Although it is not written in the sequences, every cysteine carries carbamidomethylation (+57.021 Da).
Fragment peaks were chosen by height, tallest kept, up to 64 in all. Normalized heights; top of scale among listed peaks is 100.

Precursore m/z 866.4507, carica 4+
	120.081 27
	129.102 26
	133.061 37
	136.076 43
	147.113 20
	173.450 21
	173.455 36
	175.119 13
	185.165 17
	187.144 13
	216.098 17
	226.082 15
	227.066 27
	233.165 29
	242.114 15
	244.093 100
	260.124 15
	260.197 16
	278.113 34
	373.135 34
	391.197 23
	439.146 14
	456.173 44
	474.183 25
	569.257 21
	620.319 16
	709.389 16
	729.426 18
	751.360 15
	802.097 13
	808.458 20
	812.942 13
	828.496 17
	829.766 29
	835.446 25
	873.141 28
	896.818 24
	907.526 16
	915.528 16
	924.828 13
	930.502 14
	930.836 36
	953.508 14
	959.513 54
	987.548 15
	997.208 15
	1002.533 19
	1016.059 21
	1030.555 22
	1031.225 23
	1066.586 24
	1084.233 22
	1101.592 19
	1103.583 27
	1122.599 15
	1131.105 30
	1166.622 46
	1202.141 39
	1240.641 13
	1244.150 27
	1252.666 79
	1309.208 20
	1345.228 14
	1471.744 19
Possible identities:
* DQETISTAITAAETGHLVLGTLHTNSAVQTINR	99%
Modified residues: none
Calculated monoisotopic mass: 3461.7750 Da
Matched intensity: 58%
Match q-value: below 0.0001
From protein: Twitching motility protein PilT (pilT, A0AA86E1R3)
Residues: 211-243
Taxon: Sulfurospirillum multivorans
Precursor neutral mass: 3461.774 Da
Ion assignments:
	120.081 27 (?)
	129.102 26 (?)
	133.061 37 (?)
	136.076 43 (?)
	147.113 20 (?)
	173.450 21 (?)
	173.455 36 (?)
	175.119 13 (y1+)
	185.165 17 (?)
	187.144 13 (?)
	216.098 17 (a2+)
	226.082 15 (b2-H2O+)
	227.066 27 (b2-NH3+)
	233.165 29 (?)
	242.114 15 (int STA-H2O)
	244.093 100 (b2+)
	260.124 15 (int STA)
	260.197 16 (?)
	278.113 34 (?)
	373.135 34 (b3+)
	391.197 23 (?)
	439.146 14 (?)
	456.173 44 (b4-H2O+)
	474.183 25 (b4+)
	569.257 21 (b5-H2O+)
	620.319 16 (?)
	709.389 16 (?)
	729.426 18 (?)
	751.360 15 (?)
	802.097 13 (?)
	808.458 20 (?)
	812.942 13 (y15++)
	828.496 17 (?)
	829.766 29 (?)
	835.446 25 (y24+++)
	873.141 28 (y25+++)
	896.818 24 (y26+++)
	907.526 16 (?)
	915.528 16 (?)
	924.828 13 (?)
	930.502 14 (y27+++)
	930.836 36 (y27+++ isotope)
	953.508 14 (?)
	959.513 54 (y28+++)
	987.548 15 (y18++)
	997.208 15 (y29+++)
	1002.533 19 (y9+)
	1016.059 21 (y19++)
	1030.555 22 (?)
	1031.225 23 (?)
	1066.586 24 (y20++)
	1084.233 22 (?)
	1101.592 19 (?)
	1103.583 27 (y10+)
	1122.599 15 (y21-NH3++)
	1131.105 30 (y21++)
	1166.622 46 (y22++)
	1202.141 39 (y23++)
	1240.641 13 (y11+)
	1244.150 27 (y24-NH3++)
	1252.666 79 (y24++)
	1309.208 20 (y25++)
	1345.228 14 (?)
	1471.744 19 (b29-H2O++)

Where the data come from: The study covers Sulfurospirillum multivorans and Sulfurospirillum cavolei NBRC 109482. The sample: material: cells; extract: crude extract, short SDS gel cleanup. For digestion, trypsin was used. For these measurements the instrument was Orbitrap Fusion and fragmentation was done by HCD.